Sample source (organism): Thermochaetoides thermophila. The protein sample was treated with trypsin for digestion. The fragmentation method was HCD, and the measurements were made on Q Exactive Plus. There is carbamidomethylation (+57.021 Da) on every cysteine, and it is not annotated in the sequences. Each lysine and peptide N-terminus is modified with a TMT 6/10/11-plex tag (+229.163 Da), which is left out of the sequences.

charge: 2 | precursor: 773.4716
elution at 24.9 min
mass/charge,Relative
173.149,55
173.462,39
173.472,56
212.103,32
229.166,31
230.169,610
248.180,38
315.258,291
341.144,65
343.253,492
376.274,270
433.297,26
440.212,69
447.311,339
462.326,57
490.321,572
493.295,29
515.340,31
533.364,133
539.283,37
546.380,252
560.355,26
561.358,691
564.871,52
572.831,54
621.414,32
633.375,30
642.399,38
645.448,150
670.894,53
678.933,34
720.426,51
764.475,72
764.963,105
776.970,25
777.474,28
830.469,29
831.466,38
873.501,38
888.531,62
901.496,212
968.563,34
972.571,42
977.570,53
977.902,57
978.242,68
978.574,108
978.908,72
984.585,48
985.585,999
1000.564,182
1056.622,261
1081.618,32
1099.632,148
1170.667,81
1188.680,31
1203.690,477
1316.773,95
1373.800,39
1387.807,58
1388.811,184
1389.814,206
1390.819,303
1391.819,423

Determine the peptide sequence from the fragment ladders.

The precursor ion (m/z 773.4716, charge 2+) has a neutral mass of 1544.929 Da.

y series, reading in from the C-terminus, initial value water plus a proton (19.018):
y1 376.274: +357.256 = K(+229.16)
y2 447.311: +71.037 = A
y3 546.380: +99.069 = V
y4 645.448: +99.068 = V
y6 888.531: +243.083 = tentatively D + Q, or E + N, or G + W, order unknown
y7 985.585: +97.054 = P
y8 1056.622: +71.037 = A
y9 1203.690: +147.068 = F
From the last y ion to the whole peptide (MH+): 342.25 = L/I with the terminal +229.16

The b series is read from the N-terminus and starts from a proton (1.007):
b1 343.253: +342.246 = L/I with the terminal +229.16
b2 490.321: +147.068 = F
b3 561.358: +71.037 = A
b(n) 901.496: +340.138 = a gap of unknown composition
b(n) 1000.564: +99.068 = V
b(n) 1099.632: +99.068 = V
b(n) 1170.667: +71.035 = A
Spacing between the final b ion and MH+ minus water: 357.26 = K(+229.16)

Combined: LFAP(243.083 Da)VVAK. These steps give only the mass of each gap. Each L may be isoleucine.

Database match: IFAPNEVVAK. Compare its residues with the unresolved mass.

The gap of 243.083 is NE, calculated 243.086.
Whole peptide: calculated 1544.933 Da, measured 1544.929.

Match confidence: almost certain
Ions assigned:
internal PN: 212.103
whole tag: 230.169
a1: 315.258
internal PNE: 341.144
b1: 343.253
y1: 376.274
internal PNEV: 440.212
y2: 447.311
a2: 462.326
b2: 490.321
y7²⁺: 493.295
a3: 533.364
internal PNEVV: 539.283
y3: 546.380
b3: 561.358
y4: 645.448
prec-NH3²⁺: 764.963
a6: 873.501
y6: 888.531
b6: 901.496
y7-NH3: 968.563
a7: 972.571
y7: 985.585
b7: 1000.564
y8: 1056.622
b8-H2O: 1081.618
b8: 1099.632
b9: 1170.667
y9: 1203.690